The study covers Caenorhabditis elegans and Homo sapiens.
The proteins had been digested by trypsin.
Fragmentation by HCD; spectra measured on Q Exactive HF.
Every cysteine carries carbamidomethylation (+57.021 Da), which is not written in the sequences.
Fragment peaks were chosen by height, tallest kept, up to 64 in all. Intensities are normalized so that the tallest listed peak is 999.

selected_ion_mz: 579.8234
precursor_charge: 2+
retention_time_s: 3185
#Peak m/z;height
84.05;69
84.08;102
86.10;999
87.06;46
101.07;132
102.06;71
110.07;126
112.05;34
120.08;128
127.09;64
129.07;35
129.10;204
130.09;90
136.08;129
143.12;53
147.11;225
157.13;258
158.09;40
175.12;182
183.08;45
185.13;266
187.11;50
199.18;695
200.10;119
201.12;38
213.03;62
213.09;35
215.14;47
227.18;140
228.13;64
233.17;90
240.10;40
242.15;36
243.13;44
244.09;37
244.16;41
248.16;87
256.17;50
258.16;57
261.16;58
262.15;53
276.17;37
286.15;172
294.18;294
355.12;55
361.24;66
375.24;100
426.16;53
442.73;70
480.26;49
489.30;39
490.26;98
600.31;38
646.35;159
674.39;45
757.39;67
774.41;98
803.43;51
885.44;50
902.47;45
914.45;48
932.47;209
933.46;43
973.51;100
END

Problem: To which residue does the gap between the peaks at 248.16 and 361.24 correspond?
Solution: The match is leucine or isoleucine (L/I): gap 113.08, residue mass 113.08.

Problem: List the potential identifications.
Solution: LIEENAQLTK
Confidence: 99%

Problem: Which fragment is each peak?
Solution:
- y(1), 147.11
- y(2), 248.16
- y(3), 361.24
- y(4), 489.30
- y(6), 674.39
- y(7), 803.43
- y(8), 932.47
- b(2), 227.18
- y(1)-H2O, 129.10
- y(1)-NH3, 130.09
- y(8)-H2O, 914.45
- a(2), 199.18
- immonium E-H2O, 84.05
- immonium K-NH3, 84.08
- immonium L/I, 86.10
- immonium N, 87.06
- immonium Q, 101.07
- immonium E, 102.06

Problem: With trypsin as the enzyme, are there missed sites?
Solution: No missed cleavages.

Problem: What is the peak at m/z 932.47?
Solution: For m/z 932.47, the assignment is y(8): the last 8 residues (EENAQLTK), charge 1+.

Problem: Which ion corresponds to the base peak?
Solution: m/z: 86.10 | Ion: immonium L/I | Description: the immonium ion of leucine or isoleucine

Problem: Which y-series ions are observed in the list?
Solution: y1, y2, y3, y4, y6, y7 and y8.